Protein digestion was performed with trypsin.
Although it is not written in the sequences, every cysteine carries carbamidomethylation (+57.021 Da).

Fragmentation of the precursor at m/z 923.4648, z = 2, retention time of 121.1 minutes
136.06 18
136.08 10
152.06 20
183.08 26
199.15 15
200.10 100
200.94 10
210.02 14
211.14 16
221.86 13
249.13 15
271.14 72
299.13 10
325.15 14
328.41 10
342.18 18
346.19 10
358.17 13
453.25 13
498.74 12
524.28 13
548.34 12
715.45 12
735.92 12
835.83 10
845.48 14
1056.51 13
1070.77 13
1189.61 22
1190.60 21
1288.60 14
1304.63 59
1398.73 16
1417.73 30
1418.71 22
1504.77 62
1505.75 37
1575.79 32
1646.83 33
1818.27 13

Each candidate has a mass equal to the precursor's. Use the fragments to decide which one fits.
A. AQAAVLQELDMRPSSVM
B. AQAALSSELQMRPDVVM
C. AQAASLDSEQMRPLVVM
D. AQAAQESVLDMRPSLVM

The answer is C. Series b and y, matched ions: 7 for A, 8 for B, 12 for C and 7 for D.

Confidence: confident
Peak identities: b_2-NH3 at 183.08; internal VV at 199.15; b_2 at 200.10; internal PL at 211.14; y_2 at 249.13; b_3 at 271.14; b_4-NH3 at 325.15; b_4 at 342.18; internal QAAS at 358.17; b_6-H2O at 524.28; y_7 at 845.48; y_10 at 1189.61; b_12 at 1288.60; y_11 at 1304.63; y_12 at 1417.73; y_13 at 1504.77; y_14 at 1575.79; y_15 at 1646.83